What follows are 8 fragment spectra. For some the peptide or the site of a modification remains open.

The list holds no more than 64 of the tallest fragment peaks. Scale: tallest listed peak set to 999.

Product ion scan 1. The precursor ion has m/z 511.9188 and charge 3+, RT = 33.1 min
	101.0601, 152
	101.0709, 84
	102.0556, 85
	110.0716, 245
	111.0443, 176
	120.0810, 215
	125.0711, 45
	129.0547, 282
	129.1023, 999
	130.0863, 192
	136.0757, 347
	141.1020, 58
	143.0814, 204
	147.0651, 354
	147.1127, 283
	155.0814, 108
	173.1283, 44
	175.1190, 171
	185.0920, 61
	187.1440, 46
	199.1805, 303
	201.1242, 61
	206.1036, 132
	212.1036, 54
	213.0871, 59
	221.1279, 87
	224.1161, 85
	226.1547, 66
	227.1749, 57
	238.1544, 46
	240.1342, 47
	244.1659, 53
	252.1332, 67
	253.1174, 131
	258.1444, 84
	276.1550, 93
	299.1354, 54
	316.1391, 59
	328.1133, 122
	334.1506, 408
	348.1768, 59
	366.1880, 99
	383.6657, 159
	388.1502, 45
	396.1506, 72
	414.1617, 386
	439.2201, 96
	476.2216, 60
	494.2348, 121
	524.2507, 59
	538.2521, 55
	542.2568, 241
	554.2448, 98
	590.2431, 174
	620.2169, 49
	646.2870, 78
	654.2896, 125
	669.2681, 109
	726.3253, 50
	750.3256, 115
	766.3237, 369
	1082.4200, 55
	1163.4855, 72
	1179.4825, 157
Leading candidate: unidentified
Measured neutral mass: 1532.735 Da

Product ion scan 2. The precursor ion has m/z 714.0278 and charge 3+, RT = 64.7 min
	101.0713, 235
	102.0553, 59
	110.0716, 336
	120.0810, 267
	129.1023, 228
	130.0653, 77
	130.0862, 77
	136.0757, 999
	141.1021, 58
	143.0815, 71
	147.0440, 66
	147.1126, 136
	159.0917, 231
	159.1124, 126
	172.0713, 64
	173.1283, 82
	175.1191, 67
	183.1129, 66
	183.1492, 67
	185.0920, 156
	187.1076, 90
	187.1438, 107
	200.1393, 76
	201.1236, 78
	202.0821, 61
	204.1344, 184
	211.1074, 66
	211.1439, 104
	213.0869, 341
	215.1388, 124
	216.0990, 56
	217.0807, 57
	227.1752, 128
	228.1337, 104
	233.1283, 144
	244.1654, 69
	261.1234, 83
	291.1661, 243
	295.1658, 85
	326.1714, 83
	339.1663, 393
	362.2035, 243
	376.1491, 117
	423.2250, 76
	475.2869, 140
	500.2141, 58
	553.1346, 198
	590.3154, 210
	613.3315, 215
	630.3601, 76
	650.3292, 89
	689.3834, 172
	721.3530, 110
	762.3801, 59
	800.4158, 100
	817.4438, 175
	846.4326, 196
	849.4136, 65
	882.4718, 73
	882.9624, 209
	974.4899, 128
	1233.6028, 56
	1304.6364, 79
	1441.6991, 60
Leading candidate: YPDPLIHAN(deam)DSVQVDIASGK
Match confidence: probable, 85%
Molecular formula: C94H146N24O33
Source protein: Small ribosomal subunit protein eS4 (RpS4, P41042)
Residues: 149-168
Taxon: Drosophila melanogaster
Measured neutral mass: 2139.062 Da
Marked peaks:
136.08 → imm(Y)
213.09 → internal PD
110.07 → imm(H)
362.20 → y4
291.17 → y3
101.07 → imm(Q)
129.10 → y1-H2O
590.32 → y6
882.96 → y17++
204.13 → y2
817.44 → y8
689.38 → y7
185.09 → internal PD-CO
233.13 → a2
475.29 → y5
147.11 → y1
227.18 → internal LI
376.15 → b3
721.35 → y14++
228.13 → internal VQ
211.14 → internal PL
800.42 → y8-NH3
187.11 → y2-NH3
261.12 → b2
326.17 → internal DPL
1304.64 → y13
130.09 → y1-NH3
423.23 → internal PDPL
200.14 → internal VQ-CO
183.15 → internal PL-CO
1441.70 → y14
1233.60 → y12
216.10 → internal ASG

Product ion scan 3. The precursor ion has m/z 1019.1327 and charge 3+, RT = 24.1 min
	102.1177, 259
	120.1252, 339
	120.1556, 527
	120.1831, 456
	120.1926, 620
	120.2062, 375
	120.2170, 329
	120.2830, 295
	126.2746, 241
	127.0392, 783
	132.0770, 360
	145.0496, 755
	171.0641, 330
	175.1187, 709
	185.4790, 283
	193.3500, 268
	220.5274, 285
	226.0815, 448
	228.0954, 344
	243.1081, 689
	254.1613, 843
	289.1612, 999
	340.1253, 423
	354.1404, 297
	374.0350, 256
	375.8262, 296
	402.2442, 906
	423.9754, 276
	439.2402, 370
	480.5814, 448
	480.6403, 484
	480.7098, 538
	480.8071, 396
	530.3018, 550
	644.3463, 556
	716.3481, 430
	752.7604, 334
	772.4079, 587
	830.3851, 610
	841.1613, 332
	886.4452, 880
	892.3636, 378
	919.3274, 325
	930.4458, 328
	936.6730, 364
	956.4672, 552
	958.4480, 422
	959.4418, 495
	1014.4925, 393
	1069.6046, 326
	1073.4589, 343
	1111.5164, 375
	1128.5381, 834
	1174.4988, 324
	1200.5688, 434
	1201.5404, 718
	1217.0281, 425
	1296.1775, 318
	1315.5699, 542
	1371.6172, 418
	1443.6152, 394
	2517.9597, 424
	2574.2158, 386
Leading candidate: RPGQNYNQN(deam)QNQNQNQNQNQNQLNR
Match confidence: probable, 90%
Molecular formula: C119H187N49O47
Source protein: peptidylprolyl isomerase (Moca-cyp, Q8IGV4)
Residues: 585-609
Taxon: Drosophila melanogaster
Measured neutral mass: 3054.376 Da
Marked peaks:
289.16 → y2
402.24 → y3
886.45 → y7
254.16 → b2
1128.54 → y9
1201.54 → b10
175.12 → y1
830.39 → b7
772.41 → y6
644.35 → y5
530.30 → y4
1315.57 → b11
716.35 → b6
958.45 → b8
1443.62 → b12
1014.49 → y8
1111.52 → y9-NH3
439.24 → b4
1073.46 → b9
930.45 → a8

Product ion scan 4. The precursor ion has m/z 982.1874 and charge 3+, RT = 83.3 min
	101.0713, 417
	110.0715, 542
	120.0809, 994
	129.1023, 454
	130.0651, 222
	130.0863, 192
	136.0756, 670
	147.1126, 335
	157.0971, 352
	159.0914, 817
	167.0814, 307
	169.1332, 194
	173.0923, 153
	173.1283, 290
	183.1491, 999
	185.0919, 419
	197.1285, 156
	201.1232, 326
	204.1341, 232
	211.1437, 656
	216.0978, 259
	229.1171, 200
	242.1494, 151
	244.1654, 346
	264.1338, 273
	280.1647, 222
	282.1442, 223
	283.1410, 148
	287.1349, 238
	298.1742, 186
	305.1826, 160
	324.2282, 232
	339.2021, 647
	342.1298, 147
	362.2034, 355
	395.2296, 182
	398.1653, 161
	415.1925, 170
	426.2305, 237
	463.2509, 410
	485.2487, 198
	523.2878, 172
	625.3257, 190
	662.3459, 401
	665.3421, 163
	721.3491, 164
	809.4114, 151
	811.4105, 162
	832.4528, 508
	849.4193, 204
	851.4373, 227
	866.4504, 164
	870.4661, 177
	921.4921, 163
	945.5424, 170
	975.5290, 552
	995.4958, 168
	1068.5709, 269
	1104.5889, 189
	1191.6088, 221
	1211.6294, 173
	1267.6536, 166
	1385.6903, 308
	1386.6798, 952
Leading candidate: PSPIQSQAWPILLQGHDMIGIAQTGTGK
Match confidence: confident, 99%
Molecular formula: C131H210N36O39S
Source protein: RNA helicase (Dmel\CG7878, Q7K4L8)
Residues: 306-333
Taxon: Drosophila melanogaster
Measured neutral mass: 2943.540 Da
Marked peaks:
183.15 → internal PI-CO
159.09 → imm(W)
211.14 → internal PI
339.20 → internal PIQ
975.53 → y19++
110.07 → imm(H)
832.45 → y9
129.10 → y1-H2O
185.09 → b2
101.07 → imm(Q)
463.25 → y5
662.35 → y7
362.20 → y4
157.10 → a2
147.11 → y1
1385.69 → y14
167.08 → b2-H2O
264.13 → b3-H2O
1068.57 → y20++
216.10 → internal QS
287.13 → internal SQA
204.13 → y2
324.23 → internal PIL
282.14 → b3
280.16 → internal SPI-H2O
1191.61 → y12
130.09 → y1-NH3
298.17 → internal SPI
395.23 → b4
870.47 → y17++
1211.63 → y23++
523.29 → b5
415.19 → internal QSQA
945.54 → y10
995.50 → b9
721.35 → b7-NH3
305.18 → y3
173.09 → y4-NH3++
809.41 → b8
242.15 → internal IQ

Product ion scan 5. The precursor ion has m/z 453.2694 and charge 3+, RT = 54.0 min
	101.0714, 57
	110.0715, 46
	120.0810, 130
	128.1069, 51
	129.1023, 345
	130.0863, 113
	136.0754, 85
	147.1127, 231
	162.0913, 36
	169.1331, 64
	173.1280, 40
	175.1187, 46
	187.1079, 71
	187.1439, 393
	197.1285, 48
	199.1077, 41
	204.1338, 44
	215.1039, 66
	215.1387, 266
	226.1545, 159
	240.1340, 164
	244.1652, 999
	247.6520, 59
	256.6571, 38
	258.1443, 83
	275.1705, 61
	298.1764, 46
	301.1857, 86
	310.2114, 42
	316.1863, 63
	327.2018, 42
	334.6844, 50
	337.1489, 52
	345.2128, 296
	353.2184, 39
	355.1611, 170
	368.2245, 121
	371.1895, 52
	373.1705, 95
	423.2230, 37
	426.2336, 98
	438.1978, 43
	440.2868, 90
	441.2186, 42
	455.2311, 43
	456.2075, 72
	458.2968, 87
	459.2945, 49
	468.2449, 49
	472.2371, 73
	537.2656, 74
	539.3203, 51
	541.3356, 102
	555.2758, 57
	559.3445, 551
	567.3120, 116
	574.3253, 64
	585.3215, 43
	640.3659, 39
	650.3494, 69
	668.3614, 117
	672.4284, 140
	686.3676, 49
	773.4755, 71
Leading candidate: (fo)-TKDVLTITLTPK
Match confidence: possible, 60%
Other contenders: TK(fo)DVLTITLTPK (unlikely, 25%)
The doubt is over which residue is modified.
Measured neutral mass: 1356.786 Da
Marked peaks for the first candidate:
244.17 → y2
559.34 → y5
187.14 → internal LT-CO
129.10 → y1-H2O
345.21 → y3
215.14 → internal LT
147.11 → y1
355.16 → b3-H2O
240.13 → b2-H2O
226.15 → y2-H2O
672.43 → y6
668.36 → b6-H2O
567.31 → b5-H2O
130.09 → y1-NH3
541.34 → y5-H2O
373.17 → b3
440.29 → y4-H2O
458.30 → y4
258.14 → b2
472.24 → b4
773.48 → y7
187.11 → internal DV-CO
215.10 → internal DV
316.19 → internal TIT
334.68 → b6-H2O++
686.37 → b6
197.13 → internal LT-H2O
298.18 → internal TIT-H2O
585.32 → b5
327.20 → y3-H2O
199.11 → internal TP

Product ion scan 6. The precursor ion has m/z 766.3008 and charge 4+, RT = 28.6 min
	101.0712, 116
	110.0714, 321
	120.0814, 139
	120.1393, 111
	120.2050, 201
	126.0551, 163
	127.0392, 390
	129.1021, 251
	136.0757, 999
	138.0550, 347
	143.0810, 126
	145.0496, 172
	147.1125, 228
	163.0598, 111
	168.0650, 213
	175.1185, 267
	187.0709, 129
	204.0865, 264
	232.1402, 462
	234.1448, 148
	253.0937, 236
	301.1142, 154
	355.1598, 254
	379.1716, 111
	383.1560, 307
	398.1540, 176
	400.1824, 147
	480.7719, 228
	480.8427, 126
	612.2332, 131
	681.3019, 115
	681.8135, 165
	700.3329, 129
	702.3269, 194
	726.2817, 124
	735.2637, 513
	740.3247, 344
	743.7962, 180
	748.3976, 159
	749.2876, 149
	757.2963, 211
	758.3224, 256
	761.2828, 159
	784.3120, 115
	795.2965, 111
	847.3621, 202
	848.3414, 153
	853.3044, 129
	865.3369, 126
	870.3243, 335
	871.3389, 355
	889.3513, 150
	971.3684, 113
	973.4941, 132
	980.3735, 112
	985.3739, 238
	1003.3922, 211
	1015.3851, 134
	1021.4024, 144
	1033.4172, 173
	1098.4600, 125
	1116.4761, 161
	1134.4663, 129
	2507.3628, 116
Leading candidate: DHSTGGGNSGYADNNESNN(deam)HWNNSQGDGR
Match confidence: unlikely, 35%
Other contenders: DHSTGGGNSGYADNNESN(deam)NHWNNSQGDGR (unlikely, 25%); DHSTGGGNSGYADNNESNNHWNN(deam)SQGDGR (unlikely, 10%); DHSTGGGNSGYADNNESNNHWN(deam)NSQGDGR (unlikely, 10%)
The doubt is over which residue is modified.
Measured neutral mass: 3061.174 Da
Marked peaks for the first candidate:
136.08 → imm(Y)
232.14 → y2
870.32 → b10
110.07 → imm(H)
175.12 → y1
253.09 → b2
847.36 → y8
743.80 → y13++
398.15 → b9-H2O++
1033.42 → b11
301.11 → internal ADN
889.35 → b18++
1021.40 → precursor+++
1015.39 → b20++
612.23 → b7
853.30 → b10-NH3
865.34 → y15++
726.28 → b8
101.07 → imm(Q)
971.37 → y17-NH3++
795.30 → b9-H2O

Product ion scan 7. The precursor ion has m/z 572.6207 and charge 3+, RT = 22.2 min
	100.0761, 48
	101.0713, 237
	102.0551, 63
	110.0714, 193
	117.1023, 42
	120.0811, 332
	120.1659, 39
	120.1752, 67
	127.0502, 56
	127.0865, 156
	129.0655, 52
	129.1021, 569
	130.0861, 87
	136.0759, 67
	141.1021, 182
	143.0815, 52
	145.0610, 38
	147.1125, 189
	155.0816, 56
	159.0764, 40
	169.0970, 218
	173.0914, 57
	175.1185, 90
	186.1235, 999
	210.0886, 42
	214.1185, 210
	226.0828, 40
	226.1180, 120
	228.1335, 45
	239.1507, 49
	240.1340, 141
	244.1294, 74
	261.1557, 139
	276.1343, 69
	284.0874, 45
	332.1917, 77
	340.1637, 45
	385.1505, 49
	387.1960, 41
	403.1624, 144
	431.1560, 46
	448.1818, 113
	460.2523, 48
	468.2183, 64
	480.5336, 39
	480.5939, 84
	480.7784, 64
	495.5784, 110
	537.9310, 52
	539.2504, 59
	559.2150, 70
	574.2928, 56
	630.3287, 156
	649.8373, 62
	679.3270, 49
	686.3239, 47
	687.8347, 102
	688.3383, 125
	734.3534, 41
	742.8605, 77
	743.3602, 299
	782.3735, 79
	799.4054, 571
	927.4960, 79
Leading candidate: NVQN(deam)GFQKPQNQANK
Match confidence: probable, 90%
Molecular formula: C72H114N24O25
Source protein: Protein KRI1 homolog (CG5645, Q9VTU0)
Residues: 719-733
Taxon: Drosophila melanogaster
Measured neutral mass: 1714.840 Da
Marked peaks:
186.12 → a2
799.41 → y7
129.10 → y1-H2O
120.08 → imm(F)
743.36 → y13-NH3++
101.07 → imm(Q)
214.12 → b2
147.11 → y1
630.33 → y11++
261.16 → y2
688.34 → y12++ isotope
226.12 → internal PQ
448.18 → internal QN(deam)GF
687.83 → y12++
130.09 → y1-NH3
927.50 → y8
782.37 → y7-NH3
332.19 → y3
244.13 → y2-NH3
276.13 → internal FQ
468.22 → internal PQNQ
574.29 → y5
679.33 → y12-NH3++
460.25 → y4
228.13 → internal VQ
340.16 → internal PQN

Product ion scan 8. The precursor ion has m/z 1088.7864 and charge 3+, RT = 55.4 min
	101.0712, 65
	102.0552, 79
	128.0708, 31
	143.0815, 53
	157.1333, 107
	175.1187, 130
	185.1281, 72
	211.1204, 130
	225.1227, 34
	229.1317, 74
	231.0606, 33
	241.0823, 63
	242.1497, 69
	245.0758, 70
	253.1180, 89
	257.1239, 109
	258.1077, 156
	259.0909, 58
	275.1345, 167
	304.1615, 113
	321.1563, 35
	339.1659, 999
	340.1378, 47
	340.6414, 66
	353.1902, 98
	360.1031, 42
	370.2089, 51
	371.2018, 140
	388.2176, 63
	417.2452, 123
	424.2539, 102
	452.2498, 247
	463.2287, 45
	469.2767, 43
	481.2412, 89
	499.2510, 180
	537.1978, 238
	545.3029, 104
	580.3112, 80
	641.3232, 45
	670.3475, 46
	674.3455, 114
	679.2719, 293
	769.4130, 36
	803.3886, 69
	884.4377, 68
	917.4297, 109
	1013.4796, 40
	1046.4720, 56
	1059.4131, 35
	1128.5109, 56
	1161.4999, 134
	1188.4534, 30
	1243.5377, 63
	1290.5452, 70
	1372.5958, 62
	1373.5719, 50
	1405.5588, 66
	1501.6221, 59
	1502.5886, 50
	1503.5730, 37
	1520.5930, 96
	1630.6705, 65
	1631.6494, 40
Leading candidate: ALEAERVDEDDEEELDDEDENEEQLER at M+1
Match confidence: confident, 99%
Molecular formula: C129H199N35O64
Source protein: Protein MAK16 homolog (Rbm13, Q9W3B2)
Residues: 188-214
Taxon: Drosophila melanogaster
Measured neutral mass: 3263.337 Da (M+1 peak)
Marked peaks:
371.20 → internal RVD
1161.50 → y9
175.12 → y1
417.25 → y3
674.35 → y5
304.16 → y2
917.43 → y7
157.13 → a2
545.30 → y4
1520.59 → y12
102.06 → imm(E)
185.13 → b2
1290.55 → y10
803.39 → y6
884.44 → b8
1405.56 → y11
101.07 → imm(Q)
1630.67 → b14
1243.54 → b11
1372.60 → b12
1501.62 → b13
1046.47 → y8
1128.51 → b10
1502.59 → y12-H2O
670.35 → b6
360.10 → internal DED
1013.48 → b9
1503.57 → y12-NH3
769.41 → b7
1059.41 → y17-H2O++

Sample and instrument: The sample was taken from Drosophila melanogaster. Proteolytic enzyme: trypsin. Fragmentation was carried out by HCD, with Q Exactive as the instrument.